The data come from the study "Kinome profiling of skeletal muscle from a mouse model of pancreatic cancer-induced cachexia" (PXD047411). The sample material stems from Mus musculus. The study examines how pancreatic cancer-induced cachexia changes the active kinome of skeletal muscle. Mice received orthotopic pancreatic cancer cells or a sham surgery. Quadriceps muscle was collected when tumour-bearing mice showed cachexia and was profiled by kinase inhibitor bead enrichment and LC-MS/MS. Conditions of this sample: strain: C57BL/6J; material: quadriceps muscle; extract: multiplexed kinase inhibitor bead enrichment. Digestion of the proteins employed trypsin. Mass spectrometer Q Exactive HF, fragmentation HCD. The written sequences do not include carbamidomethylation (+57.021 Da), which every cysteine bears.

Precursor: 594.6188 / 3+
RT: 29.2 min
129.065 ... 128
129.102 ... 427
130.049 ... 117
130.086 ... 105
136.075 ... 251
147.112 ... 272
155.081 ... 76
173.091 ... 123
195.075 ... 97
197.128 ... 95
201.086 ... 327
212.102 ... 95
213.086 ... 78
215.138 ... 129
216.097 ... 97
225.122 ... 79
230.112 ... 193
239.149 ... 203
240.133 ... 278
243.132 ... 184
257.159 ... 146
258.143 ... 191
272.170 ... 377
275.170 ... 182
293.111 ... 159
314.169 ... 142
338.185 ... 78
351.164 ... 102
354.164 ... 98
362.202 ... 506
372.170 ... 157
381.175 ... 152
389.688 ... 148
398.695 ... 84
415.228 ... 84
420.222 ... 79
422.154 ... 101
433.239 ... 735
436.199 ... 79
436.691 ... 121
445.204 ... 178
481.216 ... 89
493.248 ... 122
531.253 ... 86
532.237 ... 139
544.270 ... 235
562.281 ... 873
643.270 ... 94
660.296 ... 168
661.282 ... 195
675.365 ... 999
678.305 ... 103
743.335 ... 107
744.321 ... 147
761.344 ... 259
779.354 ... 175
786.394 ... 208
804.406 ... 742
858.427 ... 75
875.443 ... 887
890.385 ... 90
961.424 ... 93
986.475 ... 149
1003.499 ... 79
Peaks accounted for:
mz,ion
147.11,y1
275.17,y2
362.20,y3
433.24,y4
562.28,y5
675.37,y6
338.19,y6^2
804.41,y7
875.44,y8
1003.50,y9
257.16,b2
420.22,b3
678.31,b5
779.35,b6
129.10,y1-18
130.09,y1-17
258.14,y2-17
173.09,y3-17^2
415.23,y4-18
544.27,y5-18
786.39,y7-18
986.48,y9-17
493.25,y9-18^2
239.15,b2-18
240.13,b2-17
531.25,b4-18
532.24,b4-17
660.30,b5-18
661.28,b5-17
761.34,b6-18
381.18,b6-18^2
890.39,b7-17
445.20,b7-18^2
961.42,b8-17
481.22,b8-17^2
201.09,internal-AE
212.10,internal-TQ-18
215.14,internal-EL-28
216.10,internal-SQ
225.12,internal-EL-18
230.11,internal-TQ
243.13,internal-EL
293.11,internal-YE
314.17,internal-AEL
422.15,internal-YEE
136.08,immonium Y
First choice: QKYEETQAELEASQK 99%
PTMs: none
Molecular formula: C75H120N20O30
Theoretical neutral mass: 1780.8479 Da
Explained intensity: 84%
Observed mass: 1780.835 Da